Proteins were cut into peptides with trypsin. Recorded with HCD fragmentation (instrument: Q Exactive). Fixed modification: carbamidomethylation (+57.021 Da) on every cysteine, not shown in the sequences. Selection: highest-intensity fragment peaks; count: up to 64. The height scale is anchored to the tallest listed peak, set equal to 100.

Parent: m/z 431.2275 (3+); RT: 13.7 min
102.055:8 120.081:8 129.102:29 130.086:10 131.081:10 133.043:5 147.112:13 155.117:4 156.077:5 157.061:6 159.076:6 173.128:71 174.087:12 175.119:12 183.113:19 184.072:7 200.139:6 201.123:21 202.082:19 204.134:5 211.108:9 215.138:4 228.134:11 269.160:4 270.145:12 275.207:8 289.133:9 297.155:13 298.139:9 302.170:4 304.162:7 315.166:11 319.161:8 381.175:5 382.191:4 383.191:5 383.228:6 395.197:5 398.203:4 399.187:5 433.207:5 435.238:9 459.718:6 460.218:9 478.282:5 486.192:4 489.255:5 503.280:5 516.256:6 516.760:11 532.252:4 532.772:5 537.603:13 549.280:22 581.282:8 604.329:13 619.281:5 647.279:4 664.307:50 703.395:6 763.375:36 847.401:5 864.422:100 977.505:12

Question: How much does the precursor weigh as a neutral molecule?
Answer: It comes to 1290.661 Da, via (m/z − 1.00728) × 3.

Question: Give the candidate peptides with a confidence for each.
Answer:
#1 INSITVDNCKK (0.99)

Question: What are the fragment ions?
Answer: 129.102 (y1-H2O) | 130.086 (y1-NH3) | 133.043 (imm C(cam)) | 147.112 (y1) | 173.128 (int(SI-CO)) | 174.087 (int(NS-CO)) | 183.113 (int(SI-H2O)) | 184.072 (int(NS-H2O)) | 200.139 (a2) | 201.123 (int(SI)) | 202.082 (int(NS)) | 211.108 (b2-NH3) | 215.138 (int(IT)) | 228.134 (b2) | 275.207 (y2) | 289.133 (int(CK)) | 297.155 (b3-H2O) | 298.139 (b3-NH3) | 302.170 (int(SIT)) | 315.166 (b3) | 382.191 (y6++) | 435.238 (y3) | 489.255 (y8++) | 532.252 (y4-NH3) | 532.772 (y9++) | 549.280 (y4) | 581.282 (y10-NH3++) | 647.279 (y5-NH3) | 664.307 (y5) | 763.375 (y6) | 847.401 (y7-NH3) | 864.422 (y7) | 977.505 (y8)